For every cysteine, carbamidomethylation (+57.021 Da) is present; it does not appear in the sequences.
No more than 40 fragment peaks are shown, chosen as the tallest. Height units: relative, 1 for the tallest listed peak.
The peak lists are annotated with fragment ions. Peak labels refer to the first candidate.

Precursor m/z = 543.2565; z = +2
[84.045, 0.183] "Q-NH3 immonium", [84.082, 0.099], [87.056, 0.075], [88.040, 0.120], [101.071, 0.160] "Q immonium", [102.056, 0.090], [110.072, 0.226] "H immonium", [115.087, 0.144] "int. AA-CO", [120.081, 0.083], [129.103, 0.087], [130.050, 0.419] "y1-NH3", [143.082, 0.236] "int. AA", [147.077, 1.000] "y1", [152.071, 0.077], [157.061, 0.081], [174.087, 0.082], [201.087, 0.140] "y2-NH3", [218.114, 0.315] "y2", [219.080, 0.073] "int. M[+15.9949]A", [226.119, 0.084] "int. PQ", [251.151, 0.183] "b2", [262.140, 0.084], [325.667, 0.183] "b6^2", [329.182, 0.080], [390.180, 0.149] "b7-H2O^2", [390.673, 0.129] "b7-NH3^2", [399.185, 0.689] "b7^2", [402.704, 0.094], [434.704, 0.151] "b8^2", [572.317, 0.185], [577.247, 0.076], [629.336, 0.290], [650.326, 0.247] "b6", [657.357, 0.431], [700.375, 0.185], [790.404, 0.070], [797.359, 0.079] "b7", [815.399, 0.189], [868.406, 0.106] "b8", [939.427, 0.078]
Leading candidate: LHSSPQM[+15.9949]AAQ (99%)
Modified residues: oxidation on M7
Calculated monoisotopic mass: 1084.4971 Da
Matched intensity: 66%
Cleavages seen: 5 of 9
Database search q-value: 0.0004
Termini: one end was not made by the enzyme
Residues whose order the peaks leave open: L1-H2, S3-Q6

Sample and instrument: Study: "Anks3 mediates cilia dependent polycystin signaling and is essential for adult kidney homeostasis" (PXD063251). Species of origin: Mus musculus. Recorded for this sample: strain: Pkd1 flox/flox; Pax8rtTA; TetOCre; material: primary kidney cell culture; extract: anti-Anks3 immunoprecipitate, 75 kDa gel band. Protease used: trypsin. Mass spectrometer: Q Exactive Plus.